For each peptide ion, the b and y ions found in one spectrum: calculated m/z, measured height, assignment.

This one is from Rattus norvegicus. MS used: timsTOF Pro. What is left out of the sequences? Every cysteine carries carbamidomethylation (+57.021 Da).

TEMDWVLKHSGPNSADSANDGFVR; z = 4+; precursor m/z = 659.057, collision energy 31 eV
231.098 45 b2
274.187 41 y2
354.177 76 y6++
421.256 46 y3
477.165 48 b4
478.277 51 y4
502.250 7 b8++
593.304 85 y5
642.806 80 b11++
691.332 37 b12++
707.347 46 y6
748.354 50 b13++
762.313 41 b6
778.384 42 y7
791.870 100 b14++
827.388 66 b15++
865.416 19 y8
875.397 55 b7
884.902 64 b16++
963.936 50 b18++
980.443 35 y9
1078.471 88 b20++

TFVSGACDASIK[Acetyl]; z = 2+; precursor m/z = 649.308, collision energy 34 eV
189.123 79 y1
249.123 88 b2
302.207 89 y2
348.192 73 b3
389.239 100 y3
460.277 62 y4
575.304 53 y5
723.313 67 b7
735.334 44 y6
806.371 8 y7
838.340 39 b8
863.393 41 y8
909.377 47 b9
950.425 89 y9
996.409 39 b10
1049.493 9 y10
1109.493 42 b11

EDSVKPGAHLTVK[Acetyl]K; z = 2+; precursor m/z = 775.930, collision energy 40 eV
317.218 51 y2
332.109 61 b3
416.287 33 y3
431.177 73 b4
517.334 55 y4
559.272 36 b5
630.419 88 y5
767.477 45 y6
784.384 47 b8
838.515 51 y7
895.536 11 y8
921.442 19 b9
992.589 100 y9
1034.526 65 b10
1120.684 47 y10
1135.574 7 b11
1234.643 59 b12

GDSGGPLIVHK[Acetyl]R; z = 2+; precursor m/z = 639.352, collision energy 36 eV
345.224 23 y2
374.131 23 b5
471.183 16 b6
482.283 71 y3
581.352 100 y4
584.267 25 b7
694.436 53 y5
697.352 30 b8
796.420 14 b9
807.520 26 y6
904.573 36 y7
933.479 13 b10
961.594 25 y8
1018.616 9 y9
1103.584 7 b11
1105.648 27 y10

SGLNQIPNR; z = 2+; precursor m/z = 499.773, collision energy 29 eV
372.188 70 b4
386.215 80 y3
499.299 100 y4
500.246 60 b5
613.330 37 b6
627.357 33 y5
741.400 92 y6
854.484 22 y7

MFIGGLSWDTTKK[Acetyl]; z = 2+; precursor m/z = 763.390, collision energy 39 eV
279.116 100 b2
317.218 56 y2
392.200 63 b3
418.266 51 y3
449.222 31 b4
506.243 54 b5
519.314 56 y4
619.327 36 b6
634.341 36 y5
706.359 46 b7
820.420 52 y6
892.439 34 b8
907.452 36 y7
1007.466 84 b9
1020.536 68 y8
1077.557 34 y9
1134.579 59 y10
1247.663 35 y11
1394.731 31 y12

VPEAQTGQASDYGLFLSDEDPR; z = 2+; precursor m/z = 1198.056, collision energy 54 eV
272.172 90 y2
326.171 92 b3
397.208 9 b4
525.267 100 b5
626.314 43 b6
631.268 42 y5
718.300 52 y6
811.394 57 b8
831.384 64 y7
882.432 49 b9
969.464 61 b10
978.453 90 y8
1091.537 40 y9
1304.575 37 b13
1417.659 30 b14
1584.718 54 y14

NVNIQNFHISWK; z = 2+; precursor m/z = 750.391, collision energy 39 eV
214.119 37 b2
328.162 71 b3
333.192 49 y2
420.224 100 y3
441.246 64 b4
533.308 48 y4
569.304 15 b5
670.367 82 y5
683.347 14 b6
817.436 49 y6
830.416 23 b7
931.478 52 y7
967.474 44 b8
1059.537 74 y8
1080.558 31 b9
1167.591 24 b10
1172.621 42 y9
1286.664 13 y10
1385.732 22 y11

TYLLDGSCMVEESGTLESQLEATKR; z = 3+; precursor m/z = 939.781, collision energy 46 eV
265.118 62 b2
378.202 79 b3
491.286 41 b4
604.341 5 y5
606.313 11 b5
663.335 36 b6
710.376 46 y13++
717.425 30 y6
750.367 27 b7
774.897 55 y14++
839.418 39 y15++
845.484 47 y7
888.952 49 y16++
932.516 29 y8
954.473 30 y17++
1034.488 5 y18++
1061.559 17 y9
1078.004 33 y19++
1106.515 100 y20++
1140.506 18 b10
1164.028 43 y21++
1174.643 17 y10
1220.570 37 y22++
1269.549 27 b11
1275.690 18 y11
1277.112 45 y23++
1419.744 13 y13

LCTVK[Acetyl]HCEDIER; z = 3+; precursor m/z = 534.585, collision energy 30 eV
274.122 37 b2
417.246 30 y3
474.238 33 b4
479.706 87 y7++
532.273 43 y4
564.759 74 y8++
614.293 39 y9++
661.315 55 y5
664.817 100 y10++
714.318 33 b11++
744.832 89 y11++
781.403 27 b6
821.346 32 y6
958.405 35 y7
1128.510 32 y8

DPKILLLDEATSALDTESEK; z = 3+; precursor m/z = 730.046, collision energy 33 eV
454.266 70 b4
454.776 54 b8++
519.297 94 b9++
554.816 56 b10++
567.350 20 b5
593.278 14 y5
605.340 100 b11++
648.856 45 b12++
680.434 29 b6
684.374 66 b13++
708.305 55 y6
740.917 59 b14++
754.852 45 y14++
793.518 33 b7
798.430 45 b15++
821.389 40 y7
892.426 64 y8
908.545 71 b8
979.458 25 y9
1037.588 20 b9
1080.505 6 y10
1108.625 55 b10
1151.543 26 y11
1209.672 21 b11
1367.742 22 b13

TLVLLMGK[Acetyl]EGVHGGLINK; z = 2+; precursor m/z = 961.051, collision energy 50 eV
215.139 56 b2
261.156 91 y2
314.207 100 b3
374.240 39 y3
427.292 61 b4
540.376 52 b5
544.345 38 y5
601.367 79 y6
671.416 27 b6
728.438 20 b7
738.426 39 y7
837.494 36 y8
894.516 68 y9
898.543 61 b8
1023.558 20 y10
1027.586 32 b9
1193.664 56 y11
1250.685 30 y12
1377.756 16 b13
1381.726 23 y13
1494.810 7 y14
1607.894 56 y15